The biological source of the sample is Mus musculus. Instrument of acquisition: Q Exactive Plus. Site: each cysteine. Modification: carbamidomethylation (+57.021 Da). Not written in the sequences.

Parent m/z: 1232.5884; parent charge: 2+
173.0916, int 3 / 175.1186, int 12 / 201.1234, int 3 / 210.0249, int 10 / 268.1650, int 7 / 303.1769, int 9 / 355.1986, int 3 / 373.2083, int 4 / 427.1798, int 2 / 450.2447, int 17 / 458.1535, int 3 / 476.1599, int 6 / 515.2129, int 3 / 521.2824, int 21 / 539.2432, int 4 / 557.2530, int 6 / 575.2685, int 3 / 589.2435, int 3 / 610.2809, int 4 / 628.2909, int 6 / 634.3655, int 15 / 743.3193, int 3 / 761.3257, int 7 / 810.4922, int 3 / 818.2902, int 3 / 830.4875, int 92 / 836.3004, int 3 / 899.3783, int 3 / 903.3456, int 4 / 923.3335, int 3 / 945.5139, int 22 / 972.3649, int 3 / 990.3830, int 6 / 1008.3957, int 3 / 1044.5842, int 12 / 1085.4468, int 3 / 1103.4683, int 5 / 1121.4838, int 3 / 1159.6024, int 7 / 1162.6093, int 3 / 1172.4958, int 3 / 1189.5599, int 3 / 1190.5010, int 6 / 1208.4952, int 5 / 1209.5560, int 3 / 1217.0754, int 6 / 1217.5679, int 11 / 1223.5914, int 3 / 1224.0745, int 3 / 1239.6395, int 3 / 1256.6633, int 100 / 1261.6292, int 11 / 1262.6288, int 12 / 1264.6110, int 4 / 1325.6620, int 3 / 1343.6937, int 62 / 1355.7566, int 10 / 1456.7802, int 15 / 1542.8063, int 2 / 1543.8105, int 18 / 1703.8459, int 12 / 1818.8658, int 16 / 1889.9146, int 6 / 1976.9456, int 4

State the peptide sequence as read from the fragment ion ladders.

Precursor m/z 1232.5884 at 2+ works out to 2463.162 Da neutral mass.

Take water plus a proton (19.018) as the start and read the y series from the C-terminus:
y1 175.1186: +156.1008 = R
y2 303.1769: +128.0583 = Q
y3 450.2447: +147.0678 = F
y4 521.2824: +71.0377 = A
y5 634.3655: +113.0831 = L/I
y7 830.4875: +196.1220 = possibly P + V (order not shown)
y8 945.5139: +115.0264 = D
y9 1044.5842: +99.0703 = V
y10 1159.6024: +115.0182 = D
y11 1256.6633: +97.0609 = P
y12 1343.6937: +87.0304 = S
y13 1456.7802: +113.0865 = L/I
y14 1543.8105: +87.0303 = S
y15 1703.8459: +160.0354 = C(+57.02)
y16 1818.8658: +115.0199 = D
y17 1889.9146: +71.0488 = A
y18 1976.9456: +87.0310 = S
Delta (MH+ - last y): 487.22 = a gap of unknown composition

Take a proton (1.007) as the start and read the b series from the N-terminus:
b2 173.0916: +172.0843 = possibly A + T (order not shown)
b4 373.2083: +200.1167 = possibly L/I + S, or T + V (order not shown)
b6 575.2685: +202.0602 = possibly A + M, or D + S (order not shown)
b8 761.3257: +186.0572 = possibly A + D, or E + G (order not shown)
b10 1008.3957: +247.0700 = possibly C(+57.02) + S (order not shown)
b11 1121.4838: +113.0881 = L/I

b 373.2083 plus y 1976.9456 differs from the neutral mass plus two protons by 115.02 = D

What the steps support is [172.0843 Da][200.1167 Da]DSADCSLSPDVD[196.1220 Da]LAFQR; they leave the rest open. L is written for L/I.

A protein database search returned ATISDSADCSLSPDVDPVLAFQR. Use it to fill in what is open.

Gap 172.0843 -> AT (172.085)
Gap 200.1167 -> IS (200.116)
Gap 196.1220 -> PV (196.121)
The whole peptide comes to 2463.159 Da, against 2463.162 measured.

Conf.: firm, 99%
Annotated peaks:
175.1186	y1
303.1769	y2
450.2447	y3
521.2824	y4
634.3655	y5
830.4875	y7
945.5139	y8
1044.5842	y9
1159.6024	y10
1256.6633	y11
1343.6937	y12
1456.7802	y13
1543.8105	y14
1703.8459	y15
1818.8658	y16
1889.9146	y17
1976.9456	y18
173.0916	b2
373.2083	b4
575.2685	b6
761.3257	b8
1008.3957	b10
1121.4838	b11
1239.6395	y11-NH3
268.1650	b3-H2O
355.1986	b4-H2O
557.2530	b6-H2O
628.2909	b7-H2O
743.3193	b8-H2O
903.3456	b9-H2O
990.3830	b10-H2O
1103.4683	b11-H2O
1190.5010	b12-H2O
1223.5914	parent-H2O++
1224.0745	parent-NH3++
201.1234	internal IS
427.1798	internal PDVD